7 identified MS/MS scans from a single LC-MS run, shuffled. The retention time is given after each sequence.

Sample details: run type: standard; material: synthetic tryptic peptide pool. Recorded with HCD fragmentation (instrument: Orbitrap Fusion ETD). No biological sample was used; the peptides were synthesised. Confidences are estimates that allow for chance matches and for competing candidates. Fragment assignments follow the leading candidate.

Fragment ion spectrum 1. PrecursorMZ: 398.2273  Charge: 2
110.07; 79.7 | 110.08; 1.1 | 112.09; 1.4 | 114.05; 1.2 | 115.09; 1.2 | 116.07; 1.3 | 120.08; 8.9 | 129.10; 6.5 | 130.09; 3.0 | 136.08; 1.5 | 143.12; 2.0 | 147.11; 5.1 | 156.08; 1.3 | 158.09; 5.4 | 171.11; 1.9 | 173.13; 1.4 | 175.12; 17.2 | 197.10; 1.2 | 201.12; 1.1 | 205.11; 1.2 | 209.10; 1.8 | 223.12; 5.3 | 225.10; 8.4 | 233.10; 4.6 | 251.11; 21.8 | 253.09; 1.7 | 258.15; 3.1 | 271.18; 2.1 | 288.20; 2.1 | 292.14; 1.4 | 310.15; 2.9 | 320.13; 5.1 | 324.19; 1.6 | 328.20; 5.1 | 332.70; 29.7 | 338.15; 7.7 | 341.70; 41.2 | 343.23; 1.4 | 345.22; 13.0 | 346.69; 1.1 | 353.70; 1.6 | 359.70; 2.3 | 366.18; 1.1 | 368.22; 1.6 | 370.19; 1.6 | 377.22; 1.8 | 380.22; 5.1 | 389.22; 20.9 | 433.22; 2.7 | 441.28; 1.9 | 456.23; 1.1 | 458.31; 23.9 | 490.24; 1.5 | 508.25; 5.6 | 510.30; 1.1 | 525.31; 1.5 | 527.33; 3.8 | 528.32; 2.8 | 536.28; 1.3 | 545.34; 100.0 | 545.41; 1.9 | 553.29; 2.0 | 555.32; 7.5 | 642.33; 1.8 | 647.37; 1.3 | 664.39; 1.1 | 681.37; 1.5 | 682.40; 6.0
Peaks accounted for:
- 175.12: y1 +R
- 288.20: y2 +I
- 345.22: y3 +G
- 458.31: y4 +L
- 545.34: y5 +S
- 682.40: y6 +H
- 341.70: y6^2
- 114.05: b1 +(+42.01)-A
- 251.11: b2 +H
- 338.15: b3 +S
- 508.25: b5 +LG
- 158.09: y1-NH3
- 271.18: y2-NH3
- 328.20: y3-NH3
- 441.28: y4-NH3
- 527.33: y5-H2O
- 664.39: y6-H2O
- 332.70: y6-H2O^2
- 233.10: b2-H2O
- 320.13: b3-H2O
- 433.22: b4-H2O
- 490.24: b5-H2O
- 223.12: a2
- 310.15: a3
- 389.22: parent-H2O^2
- 143.12: int LG-CO
- 171.11: int LG
- 173.13: int SL-CO
- 197.10: int HS-CO
- 201.12: int SL
- 225.10: int HS
- 258.15: int SLG
- 110.07: imm(H)
- 112.09: imm(R-NH3)
Matches:
- (+42.01)-AHSLGIR [90%]
Recorded at 25.3 min

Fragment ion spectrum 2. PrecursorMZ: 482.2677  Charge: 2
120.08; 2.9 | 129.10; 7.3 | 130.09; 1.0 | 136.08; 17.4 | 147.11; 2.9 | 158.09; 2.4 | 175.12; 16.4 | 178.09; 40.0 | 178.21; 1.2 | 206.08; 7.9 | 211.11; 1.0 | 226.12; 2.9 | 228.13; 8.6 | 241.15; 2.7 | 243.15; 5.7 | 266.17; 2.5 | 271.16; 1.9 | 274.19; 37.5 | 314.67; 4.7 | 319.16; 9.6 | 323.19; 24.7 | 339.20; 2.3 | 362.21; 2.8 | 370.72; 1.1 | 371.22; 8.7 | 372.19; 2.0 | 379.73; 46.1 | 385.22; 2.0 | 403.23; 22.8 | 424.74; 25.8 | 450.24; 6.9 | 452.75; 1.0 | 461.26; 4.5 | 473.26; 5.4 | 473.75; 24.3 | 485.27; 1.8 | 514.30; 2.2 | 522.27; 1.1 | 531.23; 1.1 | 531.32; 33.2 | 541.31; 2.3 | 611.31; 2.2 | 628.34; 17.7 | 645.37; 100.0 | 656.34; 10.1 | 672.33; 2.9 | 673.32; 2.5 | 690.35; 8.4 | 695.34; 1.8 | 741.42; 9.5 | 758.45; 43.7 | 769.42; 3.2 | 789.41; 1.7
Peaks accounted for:
- 175.12: y1 +R
- 274.19: y2 +V
- 403.23: y3 +E
- 531.32: y4 +K
- 266.17: y4^2
- 645.37: y5 +N
- 323.19: y5^2
- 758.45: y6 +I
- 379.73: y6^2
- 206.08: b1 +(+42.01)-Y
- 319.16: b2 +I
- 690.35: b5 +NKE
- 789.41: b6 +V
- 158.09: y1-NH3
- 385.22: y3-H2O
- 514.30: y4-NH3
- 628.34: y5-NH3
- 314.67: y5-NH3^2
- 741.42: y6-NH3
- 370.72: y6-H2O^2
- 371.22: y6-NH3^2
- 672.33: b5-H2O
- 673.32: b5-NH3
- 178.09: a1
- 473.26: parent-H2O^2
- 473.75: parent-NH3^2
- 228.13: int IN
- 243.15: int NK
- 372.19: int NKE
- 485.27: int INKE
- 136.08: imm(Y)
Matches:
- (+42.01)-YINKEVR [90%]
Recorded at 24.1 min

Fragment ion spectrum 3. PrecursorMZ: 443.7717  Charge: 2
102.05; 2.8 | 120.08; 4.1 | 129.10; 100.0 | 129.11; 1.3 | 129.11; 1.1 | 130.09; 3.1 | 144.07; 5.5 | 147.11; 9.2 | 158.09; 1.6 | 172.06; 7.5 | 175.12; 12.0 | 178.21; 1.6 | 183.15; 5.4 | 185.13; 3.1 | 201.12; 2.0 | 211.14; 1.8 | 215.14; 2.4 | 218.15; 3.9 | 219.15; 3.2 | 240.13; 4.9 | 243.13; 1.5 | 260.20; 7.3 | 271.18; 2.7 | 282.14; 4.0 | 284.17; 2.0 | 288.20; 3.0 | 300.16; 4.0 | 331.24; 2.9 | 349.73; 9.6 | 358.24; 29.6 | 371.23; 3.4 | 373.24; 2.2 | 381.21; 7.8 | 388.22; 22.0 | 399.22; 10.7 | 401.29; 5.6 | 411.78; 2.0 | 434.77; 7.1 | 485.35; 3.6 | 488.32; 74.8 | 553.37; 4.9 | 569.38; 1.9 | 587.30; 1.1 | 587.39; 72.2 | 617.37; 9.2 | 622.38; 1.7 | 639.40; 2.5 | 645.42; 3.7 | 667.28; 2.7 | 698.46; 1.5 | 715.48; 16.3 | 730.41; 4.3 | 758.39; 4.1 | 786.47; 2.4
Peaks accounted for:
- 175.12: y1 +R
- 288.20: y2 +L
- 401.29: y3 +L
- 488.32: y4 +S
- 587.39: y5 +V
- 715.48: y6 +K
- 358.24: y6^2
- 172.06: b1 +(+42.01)-E
- 300.16: b2 +K
- 399.22: b3 +V
- 158.09: y1-NH3
- 271.18: y2-NH3
- 569.38: y5-H2O
- 349.73: y6-NH3^2
- 282.14: b2-H2O
- 381.21: b3-H2O
- 144.07: a1
- 371.23: a3
- 434.77: parent-H2O^2
- 201.12: int SL
- 102.05: imm(E)
- 129.11: imm(R)
Matches:
- (+42.01)-EKVSLLR [85%]
Recorded at 31.4 min

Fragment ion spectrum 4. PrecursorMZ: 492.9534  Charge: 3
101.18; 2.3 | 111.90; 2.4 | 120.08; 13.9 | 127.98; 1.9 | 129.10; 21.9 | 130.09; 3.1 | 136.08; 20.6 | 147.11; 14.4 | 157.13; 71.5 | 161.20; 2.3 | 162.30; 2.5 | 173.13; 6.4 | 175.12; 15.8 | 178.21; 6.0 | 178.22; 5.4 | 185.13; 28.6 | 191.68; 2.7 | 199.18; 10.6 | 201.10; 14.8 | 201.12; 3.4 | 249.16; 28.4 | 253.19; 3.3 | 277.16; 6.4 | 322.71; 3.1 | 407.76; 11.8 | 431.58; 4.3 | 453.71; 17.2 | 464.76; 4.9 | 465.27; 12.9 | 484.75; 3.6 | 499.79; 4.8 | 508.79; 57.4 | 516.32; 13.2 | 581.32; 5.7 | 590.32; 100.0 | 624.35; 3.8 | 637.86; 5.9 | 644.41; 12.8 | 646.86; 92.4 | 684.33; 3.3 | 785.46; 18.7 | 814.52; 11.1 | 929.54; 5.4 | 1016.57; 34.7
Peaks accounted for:
- 175.12: y1 +R
- 516.32: y4 +EVL
- 644.41: y5 +K
- 322.71: y5^2
- 814.52: y7 +GL
- 407.76: y7^2
- 929.54: y8 +D
- 465.27: y8^2
- 1016.57: y9 +S
- 508.79: y9^2
- 590.32: y10^2 +Y
- 646.86: y11^2 +I
- 185.13: b2 +AL
- 499.79: y9-H2O^2
- 581.32: y10-H2O^2
- 637.86: y11-H2O^2
- 157.13: a2
- 249.16: int IY-CO
- 277.16: int IY
- 136.08: imm(Y)
Matches:
- ALIYSDGLKEVLR [99%]
Recorded at 40.8 min

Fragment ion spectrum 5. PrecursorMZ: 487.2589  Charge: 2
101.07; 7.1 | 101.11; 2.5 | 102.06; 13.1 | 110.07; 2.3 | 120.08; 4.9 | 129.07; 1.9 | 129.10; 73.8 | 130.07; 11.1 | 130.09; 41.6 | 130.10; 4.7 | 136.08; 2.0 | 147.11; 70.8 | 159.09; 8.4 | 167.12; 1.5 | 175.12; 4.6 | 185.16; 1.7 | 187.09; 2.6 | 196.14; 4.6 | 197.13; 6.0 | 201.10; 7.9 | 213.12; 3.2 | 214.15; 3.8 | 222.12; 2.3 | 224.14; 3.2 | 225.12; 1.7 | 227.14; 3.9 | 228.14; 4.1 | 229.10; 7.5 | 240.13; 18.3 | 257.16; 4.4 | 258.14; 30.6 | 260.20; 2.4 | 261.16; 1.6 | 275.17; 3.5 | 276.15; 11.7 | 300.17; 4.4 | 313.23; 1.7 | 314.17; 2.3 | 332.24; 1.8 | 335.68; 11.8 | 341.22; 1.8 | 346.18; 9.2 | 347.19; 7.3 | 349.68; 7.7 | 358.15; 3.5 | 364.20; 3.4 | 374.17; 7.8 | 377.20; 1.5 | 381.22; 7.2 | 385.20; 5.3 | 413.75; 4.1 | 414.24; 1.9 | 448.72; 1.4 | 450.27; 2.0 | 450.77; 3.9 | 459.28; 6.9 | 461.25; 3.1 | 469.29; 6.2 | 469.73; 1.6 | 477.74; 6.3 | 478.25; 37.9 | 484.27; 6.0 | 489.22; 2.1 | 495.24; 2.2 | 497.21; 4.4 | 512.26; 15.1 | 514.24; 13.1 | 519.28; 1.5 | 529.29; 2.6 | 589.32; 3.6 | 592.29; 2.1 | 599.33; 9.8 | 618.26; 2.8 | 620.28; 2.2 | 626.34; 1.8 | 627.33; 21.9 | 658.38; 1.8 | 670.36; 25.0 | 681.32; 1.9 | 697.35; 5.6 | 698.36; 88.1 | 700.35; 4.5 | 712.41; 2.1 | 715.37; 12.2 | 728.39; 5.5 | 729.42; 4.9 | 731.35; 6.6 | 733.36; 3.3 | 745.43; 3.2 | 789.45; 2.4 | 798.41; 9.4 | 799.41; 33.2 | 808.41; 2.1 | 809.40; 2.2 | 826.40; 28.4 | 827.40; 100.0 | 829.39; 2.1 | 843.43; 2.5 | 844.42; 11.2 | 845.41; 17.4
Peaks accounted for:
- 147.11: y1 +K
- 276.15: y2 +E
- 347.19: y3 +A
- 589.32: y5 +EL
- 745.43: y6 +R
- 229.10: b1 +(+42.01)-W
- 385.20: b2 +R
- 514.24: b3 +E
- 627.33: b4 +L
- 314.17: b4^2
- 698.36: b5 +A
- 827.40: b6 +E
- 129.10: y1-H2O
- 130.09: y1-NH3
- 258.14: y2-H2O
- 728.39: y6-NH3
- 497.21: b3-NH3
- 809.40: b6-H2O
- 201.10: a1
- 599.33: a4
- 799.41: a6
- 101.11: imm(K)
- 102.06: imm(E)
- 159.09: imm(W)
- 130.10: y1-H2O M+1
Matches:
- (+42.01)-WRELAEK [85%]
Recorded at 34.1 min

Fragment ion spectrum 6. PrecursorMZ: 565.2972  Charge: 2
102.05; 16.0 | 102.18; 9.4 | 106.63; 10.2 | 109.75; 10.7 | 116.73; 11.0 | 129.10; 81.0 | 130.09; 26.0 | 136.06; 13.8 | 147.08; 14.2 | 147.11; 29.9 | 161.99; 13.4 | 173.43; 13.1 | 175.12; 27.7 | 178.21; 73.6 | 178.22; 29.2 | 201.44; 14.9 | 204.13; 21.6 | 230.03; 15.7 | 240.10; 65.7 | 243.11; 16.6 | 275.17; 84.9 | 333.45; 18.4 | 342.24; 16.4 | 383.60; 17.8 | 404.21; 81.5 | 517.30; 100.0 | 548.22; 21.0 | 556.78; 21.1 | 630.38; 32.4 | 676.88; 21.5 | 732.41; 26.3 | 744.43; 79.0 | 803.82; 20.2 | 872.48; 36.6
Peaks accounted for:
- 147.11: y1 +K
- 204.13: y2 +G
- 275.17: y3 +A
- 404.21: y4 +E
- 517.30: y5 +L
- 630.38: y6 +I
- 744.43: y7 +N
- 872.48: y8 +Q
- 129.10: y1-H2O
- 130.09: y1-NH3
- 240.10: b2-H2O
- 102.05: a1
- 556.78: parent-NH3^2
- 243.11: int QN
Matches:
- EQQNILEAGK [99%]
Recorded at 24.3 min

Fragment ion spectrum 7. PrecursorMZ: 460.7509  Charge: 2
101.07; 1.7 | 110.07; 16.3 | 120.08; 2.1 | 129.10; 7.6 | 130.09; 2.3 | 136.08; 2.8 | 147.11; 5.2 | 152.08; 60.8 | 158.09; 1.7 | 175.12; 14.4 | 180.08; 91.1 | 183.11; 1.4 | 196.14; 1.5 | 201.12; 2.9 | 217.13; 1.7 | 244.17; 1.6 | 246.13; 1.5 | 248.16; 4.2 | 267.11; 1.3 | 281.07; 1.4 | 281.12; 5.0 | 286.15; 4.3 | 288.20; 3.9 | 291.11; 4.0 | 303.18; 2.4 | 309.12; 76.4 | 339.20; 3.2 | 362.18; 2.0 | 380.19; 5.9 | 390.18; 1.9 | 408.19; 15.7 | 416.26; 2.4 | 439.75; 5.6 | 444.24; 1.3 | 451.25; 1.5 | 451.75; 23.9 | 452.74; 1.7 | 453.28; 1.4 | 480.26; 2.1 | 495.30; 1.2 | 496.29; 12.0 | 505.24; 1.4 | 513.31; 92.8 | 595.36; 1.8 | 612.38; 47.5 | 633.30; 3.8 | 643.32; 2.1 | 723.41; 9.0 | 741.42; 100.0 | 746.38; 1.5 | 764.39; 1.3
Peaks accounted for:
- 175.12: y1 +R
- 303.18: y2 +Q
- 416.26: y3 +L
- 513.31: y4 +P
- 612.38: y5 +V
- 741.42: y6 +E
- 180.08: b1 +(+42.01)-H
- 309.12: b2 +E
- 408.19: b3 +V
- 505.24: b4 +P
- 746.38: b6 +LQ
- 158.09: y1-NH3
- 286.15: y2-NH3
- 495.30: y4-H2O
- 496.29: y4-NH3
- 595.36: y5-NH3
- 723.41: y6-H2O
- 291.11: b2-H2O
- 390.18: b3-H2O
- 152.08: a1
- 281.12: a2
- 380.19: a3
- 451.75: parent-H2O^2
- 339.20: int PLQ
- 101.07: imm(Q)
- 110.07: imm(H)
Matches:
- (+42.01)-HEVPLQR [85%]
Recorded at 21.7 min